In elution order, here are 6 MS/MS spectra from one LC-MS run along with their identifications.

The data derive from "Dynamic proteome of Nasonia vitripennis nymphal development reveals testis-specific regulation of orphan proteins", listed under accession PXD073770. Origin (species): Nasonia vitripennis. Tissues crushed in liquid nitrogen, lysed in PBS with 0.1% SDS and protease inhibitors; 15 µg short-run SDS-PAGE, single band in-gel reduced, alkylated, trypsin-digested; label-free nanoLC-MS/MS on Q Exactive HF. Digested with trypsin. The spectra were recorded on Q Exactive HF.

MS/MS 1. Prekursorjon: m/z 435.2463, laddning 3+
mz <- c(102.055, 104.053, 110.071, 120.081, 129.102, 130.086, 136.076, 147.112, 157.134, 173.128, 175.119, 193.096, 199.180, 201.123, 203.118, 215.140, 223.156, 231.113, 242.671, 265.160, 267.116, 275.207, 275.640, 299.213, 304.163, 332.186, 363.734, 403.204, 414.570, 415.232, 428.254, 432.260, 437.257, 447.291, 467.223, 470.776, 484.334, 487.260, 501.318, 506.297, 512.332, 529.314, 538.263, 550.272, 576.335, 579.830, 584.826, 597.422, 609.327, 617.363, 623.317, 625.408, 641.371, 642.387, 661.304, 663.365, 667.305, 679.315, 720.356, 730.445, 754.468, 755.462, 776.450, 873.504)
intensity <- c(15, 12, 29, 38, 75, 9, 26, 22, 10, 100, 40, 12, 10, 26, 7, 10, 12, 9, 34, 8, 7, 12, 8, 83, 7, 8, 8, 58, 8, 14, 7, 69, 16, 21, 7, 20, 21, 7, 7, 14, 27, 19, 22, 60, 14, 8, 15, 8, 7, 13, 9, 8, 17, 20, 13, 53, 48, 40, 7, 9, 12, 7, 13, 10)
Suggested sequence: RKGGIIEFGGNR [90%]
Mods: none
Molecular formula: C56H94N20O16
Marked peaks:
175.119 y1
403.204 y4
550.272 y5
275.640 y5^2
679.315 y6
512.332 b5
625.408 b6
661.304 y6-H2O
470.776 b9-H2O^2
484.334 a5
597.422 a6
102.055 immonium E
120.081 immonium F
Likely interfering peptide: KFGVPLSETAKK/3 at m/z 435.59, with y1 147.112, y2 275.207, b4 432.260, y4 447.291, b5 529.314, y5 576.335, y6 663.365, y7 776.450, y8 873.504

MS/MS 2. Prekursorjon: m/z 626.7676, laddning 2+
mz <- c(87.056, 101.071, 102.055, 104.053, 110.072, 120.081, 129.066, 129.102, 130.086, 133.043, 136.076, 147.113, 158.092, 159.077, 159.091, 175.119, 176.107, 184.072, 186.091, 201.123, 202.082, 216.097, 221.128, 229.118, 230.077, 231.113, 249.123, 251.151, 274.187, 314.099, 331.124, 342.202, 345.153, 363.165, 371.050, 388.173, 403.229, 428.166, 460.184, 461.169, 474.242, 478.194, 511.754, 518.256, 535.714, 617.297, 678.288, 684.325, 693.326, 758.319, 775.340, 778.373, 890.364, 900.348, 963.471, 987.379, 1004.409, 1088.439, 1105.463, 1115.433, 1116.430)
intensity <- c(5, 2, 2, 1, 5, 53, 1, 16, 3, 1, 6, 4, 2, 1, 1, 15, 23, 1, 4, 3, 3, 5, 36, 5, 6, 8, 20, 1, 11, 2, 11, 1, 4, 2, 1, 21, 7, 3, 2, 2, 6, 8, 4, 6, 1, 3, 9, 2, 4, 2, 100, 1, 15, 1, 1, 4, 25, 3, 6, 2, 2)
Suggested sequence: FTNDPC(cam)DEVR [99%]
Mods: carbamidomethylation on C6
Molecular formula: C51H77N15O20S
Marked peaks:
175.119 y1
274.187 y2
403.229 y3
518.256 y4
678.288 y5
775.340 y6
388.173 y6^2
890.364 y7
1004.409 y8
1105.463 y9
249.123 b2
363.165 b3
478.194 b4
158.092 y1-NH3
758.319 y6-NH3
987.379 y8-NH3
1088.439 y9-NH3
231.113 b2-H2O
345.153 b3-H2O
460.184 b4-H2O
461.169 b4-NH3
221.128 a2
201.123 int(EV-CO)
202.082 int(ND-CO)
216.097 int(TN)
229.118 int(EV)
230.077 int(ND)
331.124 int(TND)
87.056 immonium N
102.055 immonium E
120.081 immonium F
133.043 immonium C(cam)

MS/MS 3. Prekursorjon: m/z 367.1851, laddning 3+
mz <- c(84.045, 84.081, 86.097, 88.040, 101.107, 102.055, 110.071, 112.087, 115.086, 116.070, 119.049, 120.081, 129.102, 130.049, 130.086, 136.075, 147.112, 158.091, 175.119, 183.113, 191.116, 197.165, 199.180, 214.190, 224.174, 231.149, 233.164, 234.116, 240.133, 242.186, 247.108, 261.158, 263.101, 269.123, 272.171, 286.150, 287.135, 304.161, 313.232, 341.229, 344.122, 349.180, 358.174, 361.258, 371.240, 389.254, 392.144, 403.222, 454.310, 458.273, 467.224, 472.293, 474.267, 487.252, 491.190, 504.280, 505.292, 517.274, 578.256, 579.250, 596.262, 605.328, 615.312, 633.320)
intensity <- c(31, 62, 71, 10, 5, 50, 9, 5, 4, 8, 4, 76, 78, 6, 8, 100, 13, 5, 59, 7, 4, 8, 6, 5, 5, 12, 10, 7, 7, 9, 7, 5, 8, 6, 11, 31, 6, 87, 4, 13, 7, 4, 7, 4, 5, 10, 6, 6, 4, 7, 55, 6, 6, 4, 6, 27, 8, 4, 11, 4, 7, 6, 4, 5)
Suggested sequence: KIFDEYER [99%]
Mods: none
Molecular formula: C50H74N12O16
Marked peaks:
175.119 y1
304.161 y2
467.224 y3
234.116 y3^2
596.262 y4
242.186 b2
389.254 b3
504.280 b4
633.320 b5
158.091 y1-NH3
286.150 y2-H2O
287.135 y2-NH3
578.256 y4-H2O
224.174 b2-H2O
371.240 b3-H2O
487.252 b4-NH3
615.312 b5-H2O
101.107 a1
214.190 a2
361.258 a3
605.328 a5
233.164 int(IF-CO)
261.158 int(IF)
263.101 int(FD)
392.144 int(FDE)
84.045 immonium E-H2O
84.081 immonium K-NH3
86.097 immonium L/I
88.040 immonium D
102.055 immonium E
112.087 immonium R-NH3
120.081 immonium F
136.075 immonium Y

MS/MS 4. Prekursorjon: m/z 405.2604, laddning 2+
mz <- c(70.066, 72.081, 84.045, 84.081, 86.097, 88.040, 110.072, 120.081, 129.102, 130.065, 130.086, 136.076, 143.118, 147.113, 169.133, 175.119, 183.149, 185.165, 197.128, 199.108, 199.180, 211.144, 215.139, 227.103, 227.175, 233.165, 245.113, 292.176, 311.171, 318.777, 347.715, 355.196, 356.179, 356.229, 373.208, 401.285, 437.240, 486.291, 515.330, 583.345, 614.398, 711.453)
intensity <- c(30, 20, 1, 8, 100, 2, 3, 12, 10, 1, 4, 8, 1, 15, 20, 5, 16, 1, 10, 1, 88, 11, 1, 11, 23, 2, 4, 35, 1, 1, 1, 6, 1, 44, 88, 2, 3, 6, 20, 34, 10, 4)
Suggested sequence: LLPLPEK [95%]
Mods: none
Molecular formula: C39H68N8O10
Marked peaks:
147.113 y1
373.208 y3
486.291 y4
583.345 y5
292.176 y5^2
227.175 b2
129.102 y1-H2O
130.086 y1-NH3
355.196 y3-H2O
356.179 y3-NH3
199.180 a2
183.149 int(LP-CO)
199.108 int(PE-CO)
211.144 int(LP)
227.103 int(PE)
437.240 int(PLPE)
70.066 immonium P
84.045 immonium E-H2O
84.081 immonium K-NH3
86.097 immonium L/I
Likely interfering peptide: VPVNLLR/2 at m/z 405.76, with y1 175.119, b2 197.128, y3 401.285, y4 515.330, y5 614.398, y6 711.453

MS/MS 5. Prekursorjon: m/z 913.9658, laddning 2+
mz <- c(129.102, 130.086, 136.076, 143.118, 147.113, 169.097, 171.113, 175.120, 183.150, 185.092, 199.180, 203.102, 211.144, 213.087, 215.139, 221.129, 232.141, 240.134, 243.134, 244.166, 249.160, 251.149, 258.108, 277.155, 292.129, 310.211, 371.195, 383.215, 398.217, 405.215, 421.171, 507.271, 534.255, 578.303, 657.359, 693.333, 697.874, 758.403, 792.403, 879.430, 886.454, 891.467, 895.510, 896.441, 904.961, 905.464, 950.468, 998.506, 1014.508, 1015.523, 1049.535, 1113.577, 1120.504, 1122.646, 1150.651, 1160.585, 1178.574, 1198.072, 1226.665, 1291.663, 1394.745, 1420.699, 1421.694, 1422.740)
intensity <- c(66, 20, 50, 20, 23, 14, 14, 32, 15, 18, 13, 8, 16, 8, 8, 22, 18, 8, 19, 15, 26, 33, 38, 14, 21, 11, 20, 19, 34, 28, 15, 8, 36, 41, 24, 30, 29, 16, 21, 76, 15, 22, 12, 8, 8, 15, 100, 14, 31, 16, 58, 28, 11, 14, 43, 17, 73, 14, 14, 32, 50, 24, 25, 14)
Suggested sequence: TTETPALVQQLFDHAR [90%]
Mods: none
Molecular formula: C80H127N23O26
Marked peaks:
175.120 y1
383.215 y3
758.403 y6
886.454 y7
1014.508 y8
1113.577 y9
1226.665 y10
1394.745 y12
697.874 y12^2
203.102 b2
185.092 b2-H2O
904.961 precursor-H2O^2
905.464 precursor-NH3^2

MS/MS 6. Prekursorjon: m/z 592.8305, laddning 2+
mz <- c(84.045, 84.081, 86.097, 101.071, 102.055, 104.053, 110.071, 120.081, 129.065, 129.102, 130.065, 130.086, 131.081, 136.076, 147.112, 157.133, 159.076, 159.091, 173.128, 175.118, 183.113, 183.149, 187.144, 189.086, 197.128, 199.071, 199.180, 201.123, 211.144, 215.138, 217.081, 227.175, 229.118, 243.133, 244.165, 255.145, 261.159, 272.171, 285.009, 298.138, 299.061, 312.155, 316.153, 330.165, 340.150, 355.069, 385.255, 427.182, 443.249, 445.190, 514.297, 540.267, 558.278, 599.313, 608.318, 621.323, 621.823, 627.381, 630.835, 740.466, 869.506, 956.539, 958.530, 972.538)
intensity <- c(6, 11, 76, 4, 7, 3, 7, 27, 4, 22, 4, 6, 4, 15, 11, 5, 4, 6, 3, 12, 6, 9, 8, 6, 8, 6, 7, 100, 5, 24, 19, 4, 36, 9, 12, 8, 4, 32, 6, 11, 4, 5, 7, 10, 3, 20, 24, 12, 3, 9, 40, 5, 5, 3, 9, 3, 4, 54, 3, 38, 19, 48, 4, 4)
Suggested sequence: DLSELLEIPR [99%]
Mods: none
Molecular formula: C52H89N13O18
Marked peaks:
175.118 y1
272.171 y2
385.255 y3
514.297 y4
627.381 y5
740.466 y6
869.506 y7
956.539 y8
229.118 b2
316.153 b3
445.190 b4
558.278 b5
255.145 y2-NH3
298.138 b3-H2O
427.182 b4-H2O
540.267 b5-H2O
201.123 a2
183.149 int(IP-CO)
189.086 int(SE-CO)
199.071 int(SE-H2O)
199.180 int(LL-CO)
211.144 int(IP)
215.138 int(EL-CO)
217.081 int(SE)
227.175 int(LL)
243.133 int(EL)
312.155 int(LSE-H2O)
330.165 int(LSE)
443.249 int(LSEL)
84.045 immonium E-H2O
86.097 immonium L/I
102.055 immonium E